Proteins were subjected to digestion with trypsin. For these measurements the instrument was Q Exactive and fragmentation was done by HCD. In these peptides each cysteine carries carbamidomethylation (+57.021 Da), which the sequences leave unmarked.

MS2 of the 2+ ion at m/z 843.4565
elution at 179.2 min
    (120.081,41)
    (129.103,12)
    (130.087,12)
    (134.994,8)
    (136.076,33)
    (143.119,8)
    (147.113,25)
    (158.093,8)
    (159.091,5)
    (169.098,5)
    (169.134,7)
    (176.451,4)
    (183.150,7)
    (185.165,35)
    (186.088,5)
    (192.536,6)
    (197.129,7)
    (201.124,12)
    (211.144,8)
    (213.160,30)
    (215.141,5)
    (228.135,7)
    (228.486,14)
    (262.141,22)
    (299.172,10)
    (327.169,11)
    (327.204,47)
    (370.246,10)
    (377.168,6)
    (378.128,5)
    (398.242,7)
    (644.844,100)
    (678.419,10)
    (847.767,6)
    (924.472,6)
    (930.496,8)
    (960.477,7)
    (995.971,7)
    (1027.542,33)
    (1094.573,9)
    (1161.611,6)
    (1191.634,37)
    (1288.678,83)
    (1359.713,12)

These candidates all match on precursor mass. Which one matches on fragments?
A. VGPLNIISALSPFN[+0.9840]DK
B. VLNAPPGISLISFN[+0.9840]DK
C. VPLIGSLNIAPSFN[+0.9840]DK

(B)

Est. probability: 0.99
Explained peaks: [(120.081, "imm(F)"), (129.103, "y1-H2O"), (130.087, "y1-NH3"), (147.113, "y1"), (158.093, "NA-CO internal"), (169.098, "AP internal"), (185.165, "a2"), (186.088, "NA internal"), (201.124, "IS internal"), (213.160, "b2"), (228.135, "LN internal"), (262.141, "y2"), (299.172, "LNA internal"), (327.204, "b3"), (370.246, "a4"), (377.168, "y3"), (378.128, "FN[+0.9840]D internal"), (398.242, "b4"), (644.844, "y12++"), (924.472, "y8"), (1094.573, "y10"), (1191.634, "y11"), (1288.678, "y12"), (1359.713, "y13")]